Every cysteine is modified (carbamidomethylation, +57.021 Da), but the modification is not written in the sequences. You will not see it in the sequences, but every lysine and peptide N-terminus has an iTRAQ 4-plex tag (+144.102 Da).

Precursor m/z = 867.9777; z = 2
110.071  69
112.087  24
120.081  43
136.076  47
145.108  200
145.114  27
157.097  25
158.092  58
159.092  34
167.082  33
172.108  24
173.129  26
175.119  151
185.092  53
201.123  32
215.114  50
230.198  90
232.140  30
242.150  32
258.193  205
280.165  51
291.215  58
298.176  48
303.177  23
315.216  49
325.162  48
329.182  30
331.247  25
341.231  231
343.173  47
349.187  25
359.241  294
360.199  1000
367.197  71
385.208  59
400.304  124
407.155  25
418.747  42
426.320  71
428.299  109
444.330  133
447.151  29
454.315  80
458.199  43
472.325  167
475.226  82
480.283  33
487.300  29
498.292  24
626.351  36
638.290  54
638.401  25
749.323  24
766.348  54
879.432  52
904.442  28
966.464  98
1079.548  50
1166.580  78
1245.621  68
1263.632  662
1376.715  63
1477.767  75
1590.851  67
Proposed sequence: LTLPSLSLQYDGAGR (prob. 99%)
PTMs: only the fixed ones | Calculated mass: 1733.9434 Da | Mass error: -1.5 ppm | Bonds covered: 14 of 14 | Neutral mass: 1733.941 Da | Order taken from the database: none
Ion assignments: R-17 immonium (112.087), Y immonium (136.076), tag ion (145.108), PS-28 internal (157.097), y1-17 (158.092), PS-18 internal (167.082), SL-28 internal (173.129), y1 (175.119), PS internal (185.092), SL internal (201.123), y2-17 (215.114), a1 (230.198), y2 (232.140), LQ internal (242.150), b1 (258.193), LPS-18 internal (280.165), LPS internal (298.176), y3 (303.177), SLQ internal (329.182), a2 (331.247), b2-18 (341.231), y4-17 (343.173), b2 (359.241), y4 (360.199), PSLS internal (385.208), QYD internal (407.155), a3 (444.330), b3-18 (454.315), y5-17 (458.199), b3 (472.325), y5 (475.226), PSLSL internal (498.292), PSLSLQ internal (626.351), y6 (638.290), b5-18 (638.401), y7-17 (749.323), y7 (766.348), y8 (879.432), y9 (966.464), y10 (1079.548), y11 (1166.580), y12-18 (1245.621), y12 (1263.632), y13 (1376.715), y14 (1477.767)

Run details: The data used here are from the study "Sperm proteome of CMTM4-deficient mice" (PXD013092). The sample originates from Mus musculus. Conditions of this sample: material: sperm; itraq mix: Cmtm4 knockout and wild type. Digestion protease: trypsin. Instrument for these spectra: Q Exactive.